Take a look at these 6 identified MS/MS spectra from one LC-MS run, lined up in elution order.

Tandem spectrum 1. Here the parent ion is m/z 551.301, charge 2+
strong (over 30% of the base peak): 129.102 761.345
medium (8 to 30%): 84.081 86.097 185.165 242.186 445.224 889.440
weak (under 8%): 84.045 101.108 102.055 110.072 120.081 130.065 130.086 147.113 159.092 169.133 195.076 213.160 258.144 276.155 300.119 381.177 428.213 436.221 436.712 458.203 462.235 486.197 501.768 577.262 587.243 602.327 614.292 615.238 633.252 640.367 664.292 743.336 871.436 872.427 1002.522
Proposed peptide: VLKPSDWEK (prob. 99%)
Modified residues: none; Bonds covered: 8 of 8; Order not shown by the fragments: none
Peak assignments: 84.045 [Imm-E-H2O] | 84.081 [Imm-K-NH3] | 86.097 [Imm-L/I] | 101.108 [Imm-K] | 102.055 [Imm-E] | 129.102 [y1-H2O] | 130.086 [y1-NH3] | 147.113 [y1] | 159.092 [Imm-W] | 185.165 [a2] | 213.160 [b2] | 242.186 [int(LK)] | 258.144 [y2-H2O] | 276.155 [y2] | 300.119 [int(PSD)] | 381.177 [y6++] | 428.213 [int(KPSD)] | 436.221 [y7-H2O++] | 436.712 [y7-NH3++] | 445.224 [y7++] | 462.235 [y3] | 486.197 [int(PSDW)] | 501.768 [y8++] | 577.262 [y4] | 615.238 [int(PSDWE)] | 640.367 [b6] | 664.292 [y5] | 743.336 [y6-H2O] | 761.345 [y6] | 871.436 [y7-H2O] | 889.440 [y7] | 1002.522 [y8]

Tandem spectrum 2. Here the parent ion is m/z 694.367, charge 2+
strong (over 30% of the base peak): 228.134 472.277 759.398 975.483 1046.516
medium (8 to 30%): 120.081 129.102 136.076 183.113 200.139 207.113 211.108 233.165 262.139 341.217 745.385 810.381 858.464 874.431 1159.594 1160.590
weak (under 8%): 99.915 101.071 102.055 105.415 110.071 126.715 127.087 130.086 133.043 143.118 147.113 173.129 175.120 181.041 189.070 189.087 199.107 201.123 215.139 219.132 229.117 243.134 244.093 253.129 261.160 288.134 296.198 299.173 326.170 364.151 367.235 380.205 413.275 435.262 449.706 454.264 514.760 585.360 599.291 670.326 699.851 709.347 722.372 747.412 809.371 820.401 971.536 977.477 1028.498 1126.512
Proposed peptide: LNLATEC[+57.0215]LPLDK with an M+1 precursor (prob. 90%)
Modified residues: carbamidomethylation on C7; Bonds covered: 9 of 11; Order not shown by the fragments: L1-N2, P9-L10
Peak assignments: 102.055 [Imm-E] | 129.102 [y1-H2O] | 130.086 [y1-NH3] | 133.043 [Imm-C(cam)] | 147.113 [y1] | 200.139 [a2] | 201.123 [int(LD-CO)] | 211.108 [b2-NH3] | 228.134 [b2] | 229.117 [int(LD)] | 262.139 [y2] | 299.173 [int(NLA)] | 326.170 [int(PLD)] | 341.217 [b3] | 454.264 [y4-H2O] | 472.277 [y4] | 514.760 [y9-H2O++] | 585.360 [y5] | 745.385 [y6] | 874.431 [y7] | 975.483 [y8] | 1028.498 [y9-H2O] | 1046.516 [y9] | 1159.594 [y10] | 1160.590 [y10 isotope]

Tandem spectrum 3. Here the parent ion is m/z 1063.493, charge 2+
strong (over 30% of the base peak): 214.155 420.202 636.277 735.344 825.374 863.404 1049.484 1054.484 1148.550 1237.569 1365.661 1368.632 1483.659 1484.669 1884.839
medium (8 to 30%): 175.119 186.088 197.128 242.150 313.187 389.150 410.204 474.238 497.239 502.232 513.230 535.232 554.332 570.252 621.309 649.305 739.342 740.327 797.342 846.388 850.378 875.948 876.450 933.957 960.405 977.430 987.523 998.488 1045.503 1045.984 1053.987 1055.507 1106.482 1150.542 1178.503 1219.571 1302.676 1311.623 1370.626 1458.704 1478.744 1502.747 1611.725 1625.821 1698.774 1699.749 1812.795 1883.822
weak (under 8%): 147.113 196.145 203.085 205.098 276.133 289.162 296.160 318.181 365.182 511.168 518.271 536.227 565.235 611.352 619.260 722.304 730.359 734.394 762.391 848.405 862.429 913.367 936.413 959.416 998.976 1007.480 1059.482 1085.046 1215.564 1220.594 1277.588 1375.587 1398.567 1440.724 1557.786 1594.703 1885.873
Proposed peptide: QIANSQDGYVWQVTDMNR with an M+1 precursor (prob. 90%)
Modified residues: none; Bonds covered: 17 of 17; Order not shown by the fragments: none
Peak assignments: 175.119 [y1] | 186.088 [int(AN)] | 214.155 [a2] | 242.150 [b2] | 289.162 [y2] | 296.160 [b3-NH3] | 313.187 [b3] | 410.204 [b4-NH3] | 420.202 [y3] | 497.239 [b5-NH3] | 535.232 [y4] | 619.260 [y5-NH3] | 636.277 [y5] | 735.344 [y6] | 739.342 [b7-H2O] | 740.327 [b7-NH3] | 797.342 [b8-NH3] | 846.388 [y7-NH3] | 863.404 [y7] | 959.416 [b9-H2O] | 960.405 [b9-NH3] | 977.430 [b9] | 998.976 [y17++] | 1049.484 [y8] | 1053.987 [precursor-H2O++] | 1054.484 [precursor-NH3++] | 1059.482 [b10-NH3] | 1148.550 [y9] | 1311.623 [y10] | 1368.632 [y11] | 1483.659 [y12] | 1484.669 [y12 isotope] | 1594.703 [y13-NH3] | 1611.725 [y13] | 1698.774 [y14] | 1812.795 [y15] | 1883.822 [y16] | 1884.839 [y16 isotope]
Likely also present: AMEGIFIKPSVEPSAGHDEL, 2+, precursor 1064.02. Ions: 203.085 [b2] | 389.150 [b4] | 502.232 [b5] | 513.230 [y4] | 570.252 [y5] | 649.305 [b6] | 825.374 [y8] | 1237.569 [y12] | 1302.676 [b12] | 1365.661 [y13] | 1478.744 [y14] | 1625.821 [y15]

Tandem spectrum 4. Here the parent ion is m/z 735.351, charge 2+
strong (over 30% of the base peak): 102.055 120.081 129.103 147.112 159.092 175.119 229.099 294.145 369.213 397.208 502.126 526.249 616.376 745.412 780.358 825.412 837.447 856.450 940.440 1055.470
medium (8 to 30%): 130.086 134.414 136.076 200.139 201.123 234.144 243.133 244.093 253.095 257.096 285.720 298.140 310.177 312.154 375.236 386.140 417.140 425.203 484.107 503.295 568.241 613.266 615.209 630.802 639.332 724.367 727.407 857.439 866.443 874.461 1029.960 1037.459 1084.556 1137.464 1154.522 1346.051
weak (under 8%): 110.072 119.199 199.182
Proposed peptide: QSVVDDWIESYK with an M+1 precursor (prob. 85%)
Modified residues: none; Bonds covered: 8 of 11; Order not shown by the fragments: Q1-V4
Peak assignments: 102.055 [Imm-E] | 129.103 [y1-H2O] | 130.086 [y1-NH3] | 136.076 [Imm-Y] | 147.112 [y1] | 159.092 [Imm-W] | 298.140 [b3-NH3] | 310.177 [y2] | 397.208 [y3] | 417.140 [int(DDW)] | 526.249 [y4] | 639.332 [y5] | 825.412 [y6] | 940.440 [y7] | 1037.459 [y8-H2O] | 1055.470 [y8]

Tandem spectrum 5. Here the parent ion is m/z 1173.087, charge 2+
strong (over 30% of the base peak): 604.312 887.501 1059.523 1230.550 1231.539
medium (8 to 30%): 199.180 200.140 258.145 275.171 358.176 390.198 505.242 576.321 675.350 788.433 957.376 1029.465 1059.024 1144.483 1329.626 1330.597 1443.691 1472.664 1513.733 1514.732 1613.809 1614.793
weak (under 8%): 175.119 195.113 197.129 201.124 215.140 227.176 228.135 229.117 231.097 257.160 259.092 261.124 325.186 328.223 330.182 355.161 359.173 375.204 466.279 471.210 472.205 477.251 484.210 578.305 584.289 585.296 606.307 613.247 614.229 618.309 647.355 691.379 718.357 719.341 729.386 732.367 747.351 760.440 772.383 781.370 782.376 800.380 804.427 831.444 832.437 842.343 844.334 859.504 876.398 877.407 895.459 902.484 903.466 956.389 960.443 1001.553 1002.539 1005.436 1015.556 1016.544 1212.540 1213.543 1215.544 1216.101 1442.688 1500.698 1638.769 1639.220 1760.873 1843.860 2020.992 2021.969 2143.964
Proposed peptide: NIPPYFVALVPQ[+0.9840]EEELDDQK (prob. 90%)
Modified residues: deamidation on Q12; Bonds covered: 14 of 19; Order not shown by the fragments: N1-I2, P4-Y5, P11-Q12, L16-D17, Q19-K20
Peak assignments: 195.113 [int(PP)] | 197.129 [int(VP)] | 200.140 [a2] | 201.124 [int(LD-CO)] | 228.135 [b2] | 229.117 [int(LD)] | 231.097 [int(Q[+0.9840]E-CO)] | 257.160 [y2-H2O] | 258.145 [y2-NH3] | 259.092 [int(Q[+0.9840]E)] | 261.124 [int(PY)] | 275.171 [y2] | 325.186 [b3] | 358.176 [int(PPY)] | 390.198 [y3] | 472.205 [int(LDDQ)] | 505.242 [int(PPYF)] | 585.296 [b5] | 604.312 [int(PPYFV)] | 614.229 [int(PQ[+0.9840]EEE)] | 618.309 [y5] | 675.350 [int(PPYFVA)] | 691.379 [int(PYFVAL)] | 732.367 [b6] | 747.351 [y6] | 831.444 [b7] | 876.398 [y7] | 902.484 [b8] | 1005.436 [y8] | 1015.556 [b9] | 1059.523 [y18++] | 1213.543 [y10-H2O] | 1231.539 [y10] | 1330.597 [y11] | 1443.691 [y12] | 1514.732 [y13] | 1613.809 [y14] | 1760.873 [y15] | 2020.992 [y17]

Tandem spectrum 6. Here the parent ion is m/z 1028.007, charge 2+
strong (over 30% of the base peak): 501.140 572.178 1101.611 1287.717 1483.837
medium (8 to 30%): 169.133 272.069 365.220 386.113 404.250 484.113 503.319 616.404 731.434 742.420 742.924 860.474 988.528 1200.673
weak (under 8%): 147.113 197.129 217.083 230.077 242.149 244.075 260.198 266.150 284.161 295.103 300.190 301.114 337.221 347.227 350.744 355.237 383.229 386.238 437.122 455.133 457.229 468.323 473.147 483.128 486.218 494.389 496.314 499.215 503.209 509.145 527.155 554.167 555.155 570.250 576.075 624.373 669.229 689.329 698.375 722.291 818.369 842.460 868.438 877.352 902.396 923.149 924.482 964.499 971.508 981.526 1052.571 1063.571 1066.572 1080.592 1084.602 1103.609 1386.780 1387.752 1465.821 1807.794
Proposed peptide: [-17.0265]-QC[+57.0215]NDAPVSVLQEDIVGSLK (prob. 99%)
Modified residues: cyclisation to pyroglutamate on the N-terminus and carbamidomethylation on C2; Bonds covered: 17 of 18; Order not shown by the fragments: Q1-C2
Peak assignments: 147.113 [y1] | 169.133 [int(PV-CO)] | 197.129 [int(PV)] | 230.077 [int(ND)] | 242.149 [int(LQ)] | 244.075 [a2] | 260.198 [y2] | 266.150 [int(PVS-H2O)] | 272.069 [b2] | 284.161 [int(PVS)] | 300.190 [int(SVL)] | 301.114 [int(NDA)] | 347.227 [y3] | 383.229 [int(PVSV)] | 386.113 [b3] | 386.238 [y4-H2O] | 404.250 [y4] | 457.229 [int(EDIV)] | 473.147 [a4] | 483.128 [b4-H2O] | 484.113 [b4-NH3] | 486.218 [int(LQED)] | 496.314 [int(PVSVL)] | 501.140 [b4] | 503.319 [y5] | 554.167 [b5-H2O] | 555.155 [b5-NH3] | 572.178 [b5] | 616.404 [y6] | 624.373 [int(PVSVLQ)] | 669.229 [b6] | 731.434 [y7] | 742.420 [y14++] | 742.924 [y14++ isotope] | 842.460 [y8-H2O] | 860.474 [y8] | 971.508 [y9-NH3] | 988.528 [y9] | 1101.611 [y10] | 1200.673 [y11] | 1287.717 [y12] | 1386.780 [y13] | 1465.821 [y14-H2O] | 1483.837 [y14]

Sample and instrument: Origin (species): Homo sapiens. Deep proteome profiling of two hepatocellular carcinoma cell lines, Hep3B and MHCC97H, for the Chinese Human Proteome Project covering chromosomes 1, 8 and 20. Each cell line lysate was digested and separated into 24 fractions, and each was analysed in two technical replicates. Sample details: run type: fraction series; strain: Hep3B; material: cells; health: hepatocellular carcinoma; method: Q Exactive, data-dependent LC-MS/MS; fraction: fraction 5. The technique used to fragment the peptides was HCD.